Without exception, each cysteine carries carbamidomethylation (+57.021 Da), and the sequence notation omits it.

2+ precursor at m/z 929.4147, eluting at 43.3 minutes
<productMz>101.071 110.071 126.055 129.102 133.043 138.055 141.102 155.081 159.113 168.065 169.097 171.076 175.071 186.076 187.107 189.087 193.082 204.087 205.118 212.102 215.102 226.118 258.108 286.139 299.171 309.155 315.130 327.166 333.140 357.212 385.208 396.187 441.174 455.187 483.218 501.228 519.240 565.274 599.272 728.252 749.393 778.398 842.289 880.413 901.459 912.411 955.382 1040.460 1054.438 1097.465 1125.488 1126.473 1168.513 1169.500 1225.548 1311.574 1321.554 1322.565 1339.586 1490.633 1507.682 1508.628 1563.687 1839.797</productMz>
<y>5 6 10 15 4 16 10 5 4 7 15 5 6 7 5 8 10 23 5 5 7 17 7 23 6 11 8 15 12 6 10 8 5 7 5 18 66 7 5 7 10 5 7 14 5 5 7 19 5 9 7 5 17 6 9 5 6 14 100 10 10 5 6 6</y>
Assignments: 193.082 -> y2 +SS | 519.240 -> y6 | 215.102 -> b2 +VD | 286.139 -> b3 +A | 385.208 -> b4 +V | 749.393 -> b7 +INH | 1040.460 -> b9 +MC | 1168.513 -> b11 +GA | 1225.548 -> b12 +G | 1339.586 -> b13 +N | 1507.682 -> b15 +PA | 175.071 -> y2-H2O | 333.140 -> y4-H2O | 501.228 -> y6-H2O | 1322.565 -> b13-NH3 | 187.107 -> a2 | 357.212 -> a4 | 141.102 -> internal-PA-CO | 169.097 -> internal-PA | 171.076 -> internal-TS-H2O | 189.087 -> internal-TS | 212.102 -> internal-NP | 226.118 -> internal-PAG | 327.166 -> internal-PAGT | 110.071 -> imm H | 133.043 -> imm C(cam)
ID: VDAVINHMCGAGNPAGTSS [99%]
Modified residues: only the fixed ones | Elemental formula: C74H120N24O28S2 | Theoretical neutral mass: 1856.8145 Da | Precursor mass error: +0.2 ppm | Cleavages seen: 10 of 18 | Neutral mass: 1856.815 Da

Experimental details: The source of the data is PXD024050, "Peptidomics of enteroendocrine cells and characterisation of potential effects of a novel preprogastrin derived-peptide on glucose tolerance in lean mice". The sample was obtained from Mus musculus. The samples were not digested with a protease. Mass spectrometer used: Q Exactive.